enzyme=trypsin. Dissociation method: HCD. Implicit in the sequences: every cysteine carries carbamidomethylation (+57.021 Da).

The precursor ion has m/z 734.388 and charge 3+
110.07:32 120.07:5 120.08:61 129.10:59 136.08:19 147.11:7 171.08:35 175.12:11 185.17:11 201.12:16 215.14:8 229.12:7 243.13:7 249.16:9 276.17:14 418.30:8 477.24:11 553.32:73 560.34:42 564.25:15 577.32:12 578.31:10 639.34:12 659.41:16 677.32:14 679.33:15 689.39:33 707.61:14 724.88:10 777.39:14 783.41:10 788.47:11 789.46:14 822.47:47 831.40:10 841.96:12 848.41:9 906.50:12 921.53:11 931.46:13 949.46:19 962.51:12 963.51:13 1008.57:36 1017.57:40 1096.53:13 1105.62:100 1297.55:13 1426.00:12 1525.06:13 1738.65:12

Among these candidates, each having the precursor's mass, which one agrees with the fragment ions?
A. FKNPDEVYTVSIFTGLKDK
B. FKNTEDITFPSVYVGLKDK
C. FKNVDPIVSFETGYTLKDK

Candidate B. Matches among the b and y ions: 6 for A, 13 for B and 3 for C.

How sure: near certain, 99%
Peak identities:
1105.62  y10+
553.32  y10++
120.08  immonium F
129.10  y1-H2O+
822.47  y7+
560.34  y5+
1008.57  y9+
136.08  immonium Y
949.46  b8+
201.12  internal DI-CO
659.41  y6+
276.17  b2+
931.46  b8-H2O+
1096.53  b9+
963.51  y17++
921.53  y8+
831.40  b7-NH3+
848.41  b7+
215.14  internal IT
229.12  internal DI
147.11  y1+